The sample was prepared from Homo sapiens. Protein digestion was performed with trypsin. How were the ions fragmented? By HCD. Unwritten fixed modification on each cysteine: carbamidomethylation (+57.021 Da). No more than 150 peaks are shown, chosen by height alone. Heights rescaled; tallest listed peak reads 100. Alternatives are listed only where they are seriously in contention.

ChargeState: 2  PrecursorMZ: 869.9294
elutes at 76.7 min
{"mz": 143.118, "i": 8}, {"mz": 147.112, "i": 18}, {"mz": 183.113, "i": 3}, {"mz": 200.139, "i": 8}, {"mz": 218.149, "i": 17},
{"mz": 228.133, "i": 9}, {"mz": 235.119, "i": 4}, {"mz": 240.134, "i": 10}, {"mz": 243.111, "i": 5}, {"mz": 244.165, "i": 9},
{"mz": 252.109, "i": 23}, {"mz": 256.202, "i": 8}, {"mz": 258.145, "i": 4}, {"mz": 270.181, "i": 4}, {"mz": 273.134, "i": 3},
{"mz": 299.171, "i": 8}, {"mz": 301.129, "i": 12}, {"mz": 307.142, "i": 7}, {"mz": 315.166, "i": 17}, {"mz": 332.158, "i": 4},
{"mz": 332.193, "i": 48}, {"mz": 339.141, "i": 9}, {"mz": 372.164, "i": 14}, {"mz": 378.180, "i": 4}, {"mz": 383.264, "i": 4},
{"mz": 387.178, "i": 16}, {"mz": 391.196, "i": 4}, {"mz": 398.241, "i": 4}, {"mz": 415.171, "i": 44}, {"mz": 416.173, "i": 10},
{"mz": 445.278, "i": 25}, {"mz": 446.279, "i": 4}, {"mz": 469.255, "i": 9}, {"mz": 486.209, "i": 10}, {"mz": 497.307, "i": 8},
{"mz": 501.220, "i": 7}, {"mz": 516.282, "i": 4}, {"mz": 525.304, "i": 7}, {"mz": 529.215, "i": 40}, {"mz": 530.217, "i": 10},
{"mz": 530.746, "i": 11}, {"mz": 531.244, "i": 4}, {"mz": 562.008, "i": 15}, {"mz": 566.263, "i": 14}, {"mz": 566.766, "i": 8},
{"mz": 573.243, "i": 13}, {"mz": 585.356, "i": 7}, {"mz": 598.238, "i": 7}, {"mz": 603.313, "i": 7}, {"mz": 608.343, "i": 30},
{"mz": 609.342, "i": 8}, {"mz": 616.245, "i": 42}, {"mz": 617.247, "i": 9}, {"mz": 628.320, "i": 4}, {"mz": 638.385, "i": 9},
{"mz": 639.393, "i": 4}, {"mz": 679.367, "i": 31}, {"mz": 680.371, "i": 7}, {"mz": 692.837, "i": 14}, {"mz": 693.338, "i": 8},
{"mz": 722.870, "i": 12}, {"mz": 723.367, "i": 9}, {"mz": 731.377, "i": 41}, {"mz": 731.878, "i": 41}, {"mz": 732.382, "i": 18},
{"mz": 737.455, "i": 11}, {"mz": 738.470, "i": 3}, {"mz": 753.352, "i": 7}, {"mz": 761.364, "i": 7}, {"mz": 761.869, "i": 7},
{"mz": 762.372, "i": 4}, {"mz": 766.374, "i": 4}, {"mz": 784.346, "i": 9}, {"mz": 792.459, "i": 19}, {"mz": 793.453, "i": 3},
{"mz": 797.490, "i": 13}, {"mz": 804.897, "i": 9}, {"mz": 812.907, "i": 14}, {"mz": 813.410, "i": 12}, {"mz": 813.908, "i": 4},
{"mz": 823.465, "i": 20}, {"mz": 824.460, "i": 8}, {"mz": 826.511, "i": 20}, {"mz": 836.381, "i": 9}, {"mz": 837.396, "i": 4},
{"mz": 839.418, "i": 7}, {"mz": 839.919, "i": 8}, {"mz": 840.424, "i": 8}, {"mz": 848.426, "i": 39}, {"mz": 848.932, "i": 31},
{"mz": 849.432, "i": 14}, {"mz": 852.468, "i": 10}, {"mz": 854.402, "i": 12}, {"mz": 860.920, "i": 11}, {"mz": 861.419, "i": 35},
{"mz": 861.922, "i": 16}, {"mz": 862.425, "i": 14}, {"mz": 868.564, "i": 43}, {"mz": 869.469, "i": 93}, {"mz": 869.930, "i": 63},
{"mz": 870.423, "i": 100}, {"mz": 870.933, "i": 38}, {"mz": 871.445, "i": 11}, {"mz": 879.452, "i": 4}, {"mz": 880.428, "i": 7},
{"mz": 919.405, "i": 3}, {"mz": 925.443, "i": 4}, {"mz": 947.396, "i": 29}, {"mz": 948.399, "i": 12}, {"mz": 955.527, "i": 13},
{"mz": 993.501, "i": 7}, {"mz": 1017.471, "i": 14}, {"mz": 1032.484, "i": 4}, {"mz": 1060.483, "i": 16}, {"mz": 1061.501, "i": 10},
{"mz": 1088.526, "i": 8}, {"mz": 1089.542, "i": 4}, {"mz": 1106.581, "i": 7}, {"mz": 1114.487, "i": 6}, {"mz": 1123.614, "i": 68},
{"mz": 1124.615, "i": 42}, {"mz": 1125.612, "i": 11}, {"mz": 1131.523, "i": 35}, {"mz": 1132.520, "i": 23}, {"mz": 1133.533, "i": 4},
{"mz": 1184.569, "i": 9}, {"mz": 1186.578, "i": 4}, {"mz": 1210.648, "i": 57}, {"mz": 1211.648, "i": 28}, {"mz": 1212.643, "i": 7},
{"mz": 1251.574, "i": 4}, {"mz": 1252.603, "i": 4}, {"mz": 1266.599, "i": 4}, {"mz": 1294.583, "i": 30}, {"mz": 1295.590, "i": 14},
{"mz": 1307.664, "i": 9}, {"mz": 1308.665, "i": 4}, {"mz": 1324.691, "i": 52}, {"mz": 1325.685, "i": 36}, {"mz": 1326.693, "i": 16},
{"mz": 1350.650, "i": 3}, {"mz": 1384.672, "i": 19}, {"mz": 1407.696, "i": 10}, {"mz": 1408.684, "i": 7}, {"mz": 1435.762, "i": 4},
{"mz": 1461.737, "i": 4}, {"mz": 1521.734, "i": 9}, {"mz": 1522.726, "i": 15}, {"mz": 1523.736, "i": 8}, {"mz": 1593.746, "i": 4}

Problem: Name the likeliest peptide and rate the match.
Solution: (+43.01)-AYHNSPAYLAYINAK
Reliability: 99%

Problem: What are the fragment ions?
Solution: 147.112 (y1), 200.139 (y2-H2O), 218.149 (y2), 228.133 (int. IN), 252.109 (int. HN), 273.134 (int. YH-CO), 299.171 (int. INA), 301.129 (int. YH), 315.166 (y3-NH3), 332.158 (int. PAY), 332.193 (y3), 339.141 (int. HNS), 387.178 (a3), 391.196 (int. YIN), 415.171 (b3), 416.173 (b3 isotope), 445.278 (y4), 446.279 (y4 isotope), 501.220 (a4), 516.282 (int. PAYLA), 529.215 (b4), 530.217 (b4 isotope), 530.746 (b9++), 531.244 (b9++ isotope), 566.263 (b10++), 566.766 (b10++ isotope), 598.238 (b5-H2O), 608.343 (y5), 609.342 (y5 isotope), 616.245 (b5), 617.247 (b5 isotope), 679.367 (y6), 680.371 (y6 isotope), 722.870 (y13-NH3++), 723.367 (y13-NH3++ isotope), 731.377 (y13++), 731.878 (y13++ isotope), 732.382 (y13++ 2nd isotope), 761.364 (b13++), 761.869 (b13++ isotope), 762.372 (b13++ 2nd isotope), 784.346 (b7), 792.459 (y7), 812.907 (y14++), 813.410 (y14++ isotope), 813.908 (y14++ 2nd isotope), 860.920 (prec-H2O++), 861.419 (prec-NH3++), 861.922 (prec-NH3++ isotope), 862.425 (prec-NH3++ 2nd isotope), 869.930 (prec++), 919.405 (a8), 947.396 (b8), 948.399 (b8 isotope), 955.527 (y8), 1032.484 (a9), 1060.483 (b9), 1106.581 (y10-NH3), 1114.487 (b10-NH3), 1123.614 (y10), 1124.615 (y10 isotope), 1125.612 (y10 2nd isotope), 1131.523 (b10), 1132.520 (b10 isotope), 1210.648 (y11), 1211.648 (y11 isotope), 1212.643 (y11 2nd isotope), 1294.583 (b11), 1295.590 (b11 isotope), 1307.664 (y12-NH3), 1308.665 (y12-NH3 isotope), 1324.691 (y12), 1325.685 (y12 isotope), 1326.693 (y12 2nd isotope), 1461.737 (y13)